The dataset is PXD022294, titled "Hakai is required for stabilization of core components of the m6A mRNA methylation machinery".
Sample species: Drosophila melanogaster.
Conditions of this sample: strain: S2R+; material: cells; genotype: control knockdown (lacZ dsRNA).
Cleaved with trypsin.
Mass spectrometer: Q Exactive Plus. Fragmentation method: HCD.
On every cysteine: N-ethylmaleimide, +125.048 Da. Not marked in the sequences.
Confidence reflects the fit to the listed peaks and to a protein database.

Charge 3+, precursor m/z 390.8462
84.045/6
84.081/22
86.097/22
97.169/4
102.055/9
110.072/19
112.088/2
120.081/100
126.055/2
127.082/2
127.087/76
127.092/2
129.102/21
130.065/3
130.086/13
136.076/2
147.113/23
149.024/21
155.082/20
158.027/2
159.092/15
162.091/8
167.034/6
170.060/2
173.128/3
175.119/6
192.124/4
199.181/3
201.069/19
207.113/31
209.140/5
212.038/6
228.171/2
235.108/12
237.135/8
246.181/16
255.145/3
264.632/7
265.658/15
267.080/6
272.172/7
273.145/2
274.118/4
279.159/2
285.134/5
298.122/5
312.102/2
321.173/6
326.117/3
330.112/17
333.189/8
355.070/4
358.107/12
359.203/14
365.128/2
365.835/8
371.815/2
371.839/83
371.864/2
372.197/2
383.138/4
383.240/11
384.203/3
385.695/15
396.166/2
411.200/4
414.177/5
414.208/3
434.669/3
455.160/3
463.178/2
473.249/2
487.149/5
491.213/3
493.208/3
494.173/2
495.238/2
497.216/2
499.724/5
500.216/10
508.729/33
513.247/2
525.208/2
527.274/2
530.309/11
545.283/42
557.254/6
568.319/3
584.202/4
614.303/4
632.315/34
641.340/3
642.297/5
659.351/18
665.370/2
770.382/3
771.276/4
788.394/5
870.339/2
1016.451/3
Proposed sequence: GPCEEFHVK
Probability: 0.99
Other contenders: none in contention
PTMs: only the fixed ones | Elemental formula: C52H75N13O16S | Precursor mass error: -0.7 ppm | Share of listed intensity explained: 64% | Bonds covered: 8 of 8 | Neutral mass: 1169.517 Da | Residues whose order the peaks leave open: none
Annotation: 147.113 = y1 +K | 246.181 = y2 +V | 383.240 = y3 +H | 192.124 = y3²⁺ | 530.309 = y4 +F | 265.658 = y4²⁺ | 659.351 = y5 +E | 788.394 = y6 +E | 1016.451 = y7 +C | 508.729 = y7²⁺ | 557.254 = y8²⁺ +P | 371.839 = y8³⁺ | 155.082 = b2 +GP | 383.138 = b3 +C | 463.178 = b7²⁺ | 129.102 = y1-H2O | 130.086 = y1-NH3 | 228.171 = y2-H2O | 641.340 = y5-H2O | 321.173 = y5-H2O²⁺ | 770.382 = y6-H2O | 385.695 = y6-H2O²⁺ | 499.724 = y7-H2O²⁺ | 500.216 = y7-NH3²⁺ | 365.128 = b3-H2O | 494.173 = b4-H2O | 127.087 = a2 | 209.140 = HV-CO internal | 237.135 = HV internal | 285.134 = FH internal | 298.122 = PC-CO internal | 326.117 = PC internal | 330.112 = CE-CO internal | 358.107 = CE internal | 384.203 = FHV internal | 396.166 = EFH-H2O internal | 414.177 = EFH internal | 455.160 = PCE internal | 487.149 = CEE internal | 513.247 = EFHV internal | 584.202 = PCEE internal | 84.045 = immonium E-H2O | 84.081 = immonium K-NH3 | 102.055 = immonium E | 110.072 = immonium H | 120.081 = immonium F